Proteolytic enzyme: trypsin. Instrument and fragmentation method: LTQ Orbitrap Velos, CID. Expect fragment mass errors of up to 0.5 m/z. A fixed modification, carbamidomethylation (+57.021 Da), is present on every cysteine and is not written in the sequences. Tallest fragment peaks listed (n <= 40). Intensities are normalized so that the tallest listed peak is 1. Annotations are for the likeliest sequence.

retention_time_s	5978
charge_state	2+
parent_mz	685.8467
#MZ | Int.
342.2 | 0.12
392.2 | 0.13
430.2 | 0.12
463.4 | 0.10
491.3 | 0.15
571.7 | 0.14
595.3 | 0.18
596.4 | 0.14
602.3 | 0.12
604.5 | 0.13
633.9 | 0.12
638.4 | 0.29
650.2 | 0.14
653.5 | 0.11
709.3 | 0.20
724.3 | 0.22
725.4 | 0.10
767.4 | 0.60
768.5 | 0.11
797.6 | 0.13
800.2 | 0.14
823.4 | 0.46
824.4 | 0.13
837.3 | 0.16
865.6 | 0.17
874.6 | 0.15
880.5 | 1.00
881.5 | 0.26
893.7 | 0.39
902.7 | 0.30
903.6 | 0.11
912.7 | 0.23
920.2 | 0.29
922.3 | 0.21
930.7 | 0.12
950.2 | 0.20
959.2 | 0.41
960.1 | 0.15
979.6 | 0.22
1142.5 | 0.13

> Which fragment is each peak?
{"y5": 638.4, "y6": 767.4, "y7": 880.5, "y8": 979.6, "y9": 1142.5, "b3": 392.2, "b4": 491.3, "b5": 604.5, "a4": 463.4, "y6 isotope": 768.5, "y7 isotope": 881.5}

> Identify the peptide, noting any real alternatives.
{"LDYVLENFTEK": 0.99}

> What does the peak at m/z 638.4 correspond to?
The peak at m/z 638.4 belongs to y5, i.e. the last 5 residues (NFTEK), charge 1+.

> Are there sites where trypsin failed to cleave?
None.